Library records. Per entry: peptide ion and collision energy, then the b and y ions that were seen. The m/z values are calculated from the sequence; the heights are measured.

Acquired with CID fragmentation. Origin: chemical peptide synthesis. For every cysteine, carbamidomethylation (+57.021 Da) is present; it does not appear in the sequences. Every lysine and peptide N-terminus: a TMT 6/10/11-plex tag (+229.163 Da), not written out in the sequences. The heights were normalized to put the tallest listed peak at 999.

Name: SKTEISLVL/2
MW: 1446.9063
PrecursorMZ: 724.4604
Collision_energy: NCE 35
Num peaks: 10
452.779 80 b4++
509.321 80 b5++
544.370 50 y5
552.837 300 b6++
609.379 779 b7++
658.913 999 b8++
904.550 10 b4
1017.634 20 b5
1104.667 10 b6
1217.751 20 b7

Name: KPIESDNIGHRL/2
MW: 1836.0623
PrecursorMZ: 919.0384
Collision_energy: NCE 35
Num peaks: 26
412.722 10 y7++
425.262 20 y3
482.283 40 y4
564.837 20 b6++
587.428 797 b1
595.367 40 y5
621.858 30 b7++
678.400 30 b8++
684.481 10 b2
706.911 40 b9++
709.410 999 y6
775.441 50 b10++
797.565 61 b3
824.437 50 y7
853.491 363 b11++
911.469 252 y8
926.608 131 b4
1013.640 20 b5
1040.512 40 y9
1128.667 838 b6
1153.596 20 y10
1242.709 61 b7
1250.649 888 y11
1355.793 61 b8
1412.815 50 b9
1549.874 20 b10

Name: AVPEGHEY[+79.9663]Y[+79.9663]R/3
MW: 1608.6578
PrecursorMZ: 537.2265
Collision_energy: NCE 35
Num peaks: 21
175.119 10 y1
301.207 70 b1
400.276 320 b2
410.729 220 b6++
418.149 40 y2
464.144 430 y5++
475.251 290 b7++
492.654 999 y6++
497.328 30 b3
557.176 20 y7++
596.766 80 b8++
605.702 110 y8++
626.371 739 b4
655.236 30 y9++
661.178 250 y3
683.393 430 b5
718.280 80 b9++
790.221 70 y4
820.451 20 b6
927.280 20 y5
984.301 20 y6

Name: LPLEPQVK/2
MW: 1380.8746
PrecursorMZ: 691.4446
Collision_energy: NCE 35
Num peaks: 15
343.254 529 b1
350.731 30 y4++
376.276 150 y1
440.307 10 b2
475.344 80 y2
520.321 50 y7++
553.391 60 b3
603.403 20 y3
682.434 280 b4
700.456 689 y4
829.498 60 y5
907.545 30 b6
942.582 30 y6
1006.613 60 b7
1039.635 999 y7

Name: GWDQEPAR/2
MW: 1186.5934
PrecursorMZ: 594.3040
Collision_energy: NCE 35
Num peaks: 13
175.119 70 y1
287.192 30 b1
343.209 539 y3
472.251 40 y4
473.271 60 b2
588.298 999 b3
600.310 220 y5
715.337 50 y6
716.357 100 b4
845.399 729 b5
901.416 40 y7
942.452 10 b6
1013.489 150 b7